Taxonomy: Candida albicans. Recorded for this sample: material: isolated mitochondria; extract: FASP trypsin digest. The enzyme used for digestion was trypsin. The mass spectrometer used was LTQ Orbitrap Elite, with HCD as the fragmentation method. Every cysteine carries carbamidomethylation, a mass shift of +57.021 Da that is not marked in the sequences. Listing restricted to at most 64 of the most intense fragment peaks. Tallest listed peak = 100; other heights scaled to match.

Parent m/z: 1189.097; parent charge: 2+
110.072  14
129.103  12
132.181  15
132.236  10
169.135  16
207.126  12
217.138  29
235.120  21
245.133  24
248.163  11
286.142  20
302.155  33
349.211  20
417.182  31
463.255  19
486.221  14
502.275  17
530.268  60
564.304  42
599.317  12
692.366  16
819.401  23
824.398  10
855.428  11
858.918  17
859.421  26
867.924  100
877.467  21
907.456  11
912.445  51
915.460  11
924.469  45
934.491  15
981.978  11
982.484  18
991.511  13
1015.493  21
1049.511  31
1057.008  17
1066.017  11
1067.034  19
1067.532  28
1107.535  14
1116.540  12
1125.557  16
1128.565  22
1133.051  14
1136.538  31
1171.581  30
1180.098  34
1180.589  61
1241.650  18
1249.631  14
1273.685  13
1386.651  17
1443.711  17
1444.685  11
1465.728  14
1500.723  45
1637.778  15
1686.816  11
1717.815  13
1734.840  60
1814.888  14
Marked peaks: [(867.924, "y16++"), (1180.589, "parent-NH3++"), (1734.840, "y16"), (530.268, "b5"), (912.445, "y8"), (1500.723, "y14"), (924.469, "y17++"), (564.304, "y5"), (1180.098, "parent-H2O++"), (302.155, "b3"), (1136.538, "y10"), (1049.511, "y9"), (417.182, "internal-MGLD"), (217.138, "a2"), (1067.532, "y20++ 13C"), (859.421, "y16-NH3++"), (245.133, "b2"), (819.401, "y15++"), (1128.565, "b11"), (877.467, "b8"), (235.120, "internal-PH"), (349.211, "y3"), (286.142, "internal-GLD"), (1067.034, "y20++"), (463.255, "y4"), (1241.650, "b12"), (982.484, "y18++ 13C"), (858.918, "y16-H2O++"), (1443.711, "y13"), (502.275, "a5"), (1057.008, "b20-NH3++"), (692.366, "y6"), (934.491, "b9"), (1637.778, "y15"), (1249.631, "y11"), (486.221, "internal-PHGGH"), (110.072, "imm(H)"), (1107.535, "b21-NH3++"), (1717.815, "y16-NH3"), (991.511, "b10"), (129.103, "y1-H2O"), (207.126, "internal-PH-CO"), (907.456, "b17++"), (981.978, "y18++"), (248.163, "y2"), (915.460, "y17-H2O++"), (855.428, "y7")]
Best match: IMGLDLPHGGHLSHGYQTNTTK, confident, 99%
Formula: C103H161N31O32S
Calculated mass: 2376.1645 Da
Matched intensity: 83%
Bond coverage: 19 of 21
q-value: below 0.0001
Protein: Serine hydroxymethyltransferase (SHM1, A0A1D8PRB3)
Location: 151-172
Order taken from the database: I1-M2, T21-K22